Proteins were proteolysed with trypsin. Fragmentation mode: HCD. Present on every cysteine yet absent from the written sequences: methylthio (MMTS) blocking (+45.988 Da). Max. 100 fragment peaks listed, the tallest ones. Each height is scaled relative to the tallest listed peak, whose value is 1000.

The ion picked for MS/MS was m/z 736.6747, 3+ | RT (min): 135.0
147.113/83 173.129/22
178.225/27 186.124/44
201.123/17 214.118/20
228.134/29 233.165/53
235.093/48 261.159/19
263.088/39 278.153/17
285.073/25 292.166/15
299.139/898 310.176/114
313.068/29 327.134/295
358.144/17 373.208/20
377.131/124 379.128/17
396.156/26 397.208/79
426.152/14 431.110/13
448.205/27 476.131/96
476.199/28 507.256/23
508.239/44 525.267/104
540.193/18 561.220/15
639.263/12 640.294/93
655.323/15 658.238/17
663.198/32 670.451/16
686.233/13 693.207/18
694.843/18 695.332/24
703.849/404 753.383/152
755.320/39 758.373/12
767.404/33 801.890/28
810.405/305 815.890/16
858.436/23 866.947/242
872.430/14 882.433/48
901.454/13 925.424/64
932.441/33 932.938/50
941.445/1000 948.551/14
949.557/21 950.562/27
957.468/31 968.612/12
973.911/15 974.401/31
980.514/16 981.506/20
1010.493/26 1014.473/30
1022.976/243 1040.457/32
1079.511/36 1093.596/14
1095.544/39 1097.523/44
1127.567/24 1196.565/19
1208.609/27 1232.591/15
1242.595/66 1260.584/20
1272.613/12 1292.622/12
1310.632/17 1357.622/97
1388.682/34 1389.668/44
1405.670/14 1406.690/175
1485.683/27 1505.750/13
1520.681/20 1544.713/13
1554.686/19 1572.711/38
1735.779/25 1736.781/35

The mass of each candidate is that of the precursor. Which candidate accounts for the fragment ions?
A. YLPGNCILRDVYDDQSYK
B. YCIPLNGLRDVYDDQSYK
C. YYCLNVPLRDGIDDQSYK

C = YYCLNVPLRDGIDDQSYK.

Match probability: 99%
Marked peaks: {"y1": 147.113, "y2": 310.176, "y3": 397.208, "y4": 525.267, "y5": 640.294, "y6": 755.320, "y8": 925.424, "y9": 1040.457, "y10": 1196.565, "y11^2": 655.323, "y12": 1406.690, "y12^2": 703.849, "y13": 1505.750, "y13^2": 753.383, "y14^2": 810.405, "y15^2": 866.947, "y16^2": 941.445, "y17^2": 1022.976, "b2": 327.134, "b3": 476.131, "y2-H2O": 292.166, "y4-H2O": 507.256, "y4-NH3": 508.239, "y11-NH3": 1292.622, "y12-H2O": 1388.682, "y12-NH3": 1389.668, "y12-H2O^2": 694.843, "y12-NH3^2": 695.332, "y14-NH3^2": 801.890, "y15-NH3^2": 858.436, "y16-H2O^2": 932.441, "y16-NH3^2": 932.938, "y17-NH3^2": 1014.473, "b5-NH3": 686.233, "a2": 299.139, "int(NV-CO)": 186.124, "int(NV)": 214.118, "int(LN)": 228.134, "int(CL-CO)": 235.093, "int(CL)": 263.088, "int(YC-CO)": 285.073, "int(YC)": 313.068, "int(CLN)": 377.131, "int(YCL)": 426.152, "int(CLNV)": 476.199, "int(YCLN)": 540.193}